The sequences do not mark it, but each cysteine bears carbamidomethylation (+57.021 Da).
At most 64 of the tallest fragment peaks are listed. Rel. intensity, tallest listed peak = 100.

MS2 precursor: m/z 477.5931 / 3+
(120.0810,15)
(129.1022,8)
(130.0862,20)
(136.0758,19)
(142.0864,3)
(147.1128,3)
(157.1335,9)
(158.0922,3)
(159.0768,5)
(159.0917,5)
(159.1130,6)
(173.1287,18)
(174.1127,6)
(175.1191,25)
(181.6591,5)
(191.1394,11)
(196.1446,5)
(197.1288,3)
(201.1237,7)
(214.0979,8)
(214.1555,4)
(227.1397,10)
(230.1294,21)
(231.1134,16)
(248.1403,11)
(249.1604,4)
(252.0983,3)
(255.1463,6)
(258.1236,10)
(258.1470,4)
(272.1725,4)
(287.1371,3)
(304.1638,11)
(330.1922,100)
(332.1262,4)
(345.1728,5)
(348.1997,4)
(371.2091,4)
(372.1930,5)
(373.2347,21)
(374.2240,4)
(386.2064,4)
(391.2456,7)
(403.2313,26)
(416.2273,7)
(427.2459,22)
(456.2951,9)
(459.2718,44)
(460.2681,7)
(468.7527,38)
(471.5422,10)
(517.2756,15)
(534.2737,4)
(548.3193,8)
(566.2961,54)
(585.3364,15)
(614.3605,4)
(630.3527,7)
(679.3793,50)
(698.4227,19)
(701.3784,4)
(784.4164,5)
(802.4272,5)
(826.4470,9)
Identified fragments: 136.0758 [immonium Y], 158.0922 [y1-NH3], 159.1130 [a2], 175.1191 [y1], 258.1470 [b3], 548.3193 [y4]
Candidate: SVAVTPEQAPLYR
Estimated confidence: 0.90
Precursor error: +0.7 ppm | Intensity explained: 8% | Cleavages seen: 3 of 12 | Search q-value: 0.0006 | Source protein: Probable multifunctional mycocerosic acid synthase membrane-associated Mas (mas, I6Y231) | Residues the ladder does not order: S1-A3, V4-A9, P10-Y12
Apparently also in the isolation window: QFLYVER (2+), giving 304.1638 [y2], 403.2313 [y3], 566.2961 [y4], 679.3793 [y5], 826.4470 [y6]

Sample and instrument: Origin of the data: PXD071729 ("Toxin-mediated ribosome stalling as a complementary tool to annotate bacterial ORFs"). Origin (species): Mycobacterium tuberculosis H37Rv. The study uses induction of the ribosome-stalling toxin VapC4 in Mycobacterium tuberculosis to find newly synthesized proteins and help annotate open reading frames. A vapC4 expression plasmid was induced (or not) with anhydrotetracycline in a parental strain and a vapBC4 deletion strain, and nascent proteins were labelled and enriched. Digestion was done with trypsin. Tandem mass spectra were obtained on Orbitrap Eclipse.